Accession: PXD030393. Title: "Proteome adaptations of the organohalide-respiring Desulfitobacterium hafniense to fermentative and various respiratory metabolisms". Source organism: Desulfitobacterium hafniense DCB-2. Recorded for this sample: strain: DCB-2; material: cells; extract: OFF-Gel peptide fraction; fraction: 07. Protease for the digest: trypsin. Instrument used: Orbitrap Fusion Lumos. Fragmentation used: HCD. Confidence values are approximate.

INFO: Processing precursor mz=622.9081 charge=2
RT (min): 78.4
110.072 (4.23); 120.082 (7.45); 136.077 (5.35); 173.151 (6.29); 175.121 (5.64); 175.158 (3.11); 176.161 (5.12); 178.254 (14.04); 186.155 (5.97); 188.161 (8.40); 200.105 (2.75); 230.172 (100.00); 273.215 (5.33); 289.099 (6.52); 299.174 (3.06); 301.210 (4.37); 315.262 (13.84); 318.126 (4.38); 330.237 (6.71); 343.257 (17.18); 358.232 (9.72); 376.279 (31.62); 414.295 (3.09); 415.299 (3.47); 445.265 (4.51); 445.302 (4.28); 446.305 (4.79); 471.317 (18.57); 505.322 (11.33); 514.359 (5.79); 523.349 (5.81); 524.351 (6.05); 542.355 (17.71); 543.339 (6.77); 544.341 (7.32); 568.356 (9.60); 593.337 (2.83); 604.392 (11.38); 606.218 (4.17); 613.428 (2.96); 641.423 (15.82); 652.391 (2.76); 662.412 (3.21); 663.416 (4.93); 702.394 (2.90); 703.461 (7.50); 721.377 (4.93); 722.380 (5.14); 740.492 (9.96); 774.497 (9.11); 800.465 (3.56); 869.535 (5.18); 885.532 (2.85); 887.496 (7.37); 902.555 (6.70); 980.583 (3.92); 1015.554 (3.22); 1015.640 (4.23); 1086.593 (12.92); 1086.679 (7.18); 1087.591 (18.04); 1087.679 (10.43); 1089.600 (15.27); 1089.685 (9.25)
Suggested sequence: [TMT6plex]-LQAVVEK[TMT6plex]
Probability: 0.99
PTMs: a TMT 6/10/11-plex tag on the N-terminus and a TMT 6/10/11-plex tag on K7
Chemical formula: C51[13C]8H103N11[15N]2O15
Precursor mass error: +8.9 ppm
Backbone bonds with an ion: 6 of 6
Protein: Penicillin-binding protein 2 (Dhaf_4348, B8FVF1)
Protein positions: 271-277
Residues whose order the peaks leave open: none
Fragment assignments: 230.172 = whole tag | 299.174 = int QAV | 315.262 = a(1) | 343.257 = b(1) | 376.279 = y(1) | 471.317 = b(2) | 505.322 = y(2) | 514.359 = a(3) | 542.355 = b(3) | 604.392 = y(3) | 613.428 = a(4) | 641.423 = b(4) | 703.461 = y(4) | 740.492 = b(5) | 774.497 = y(5) | 869.535 = b(6) | 885.532 = y(6)-NH3 | 902.555 = y(6)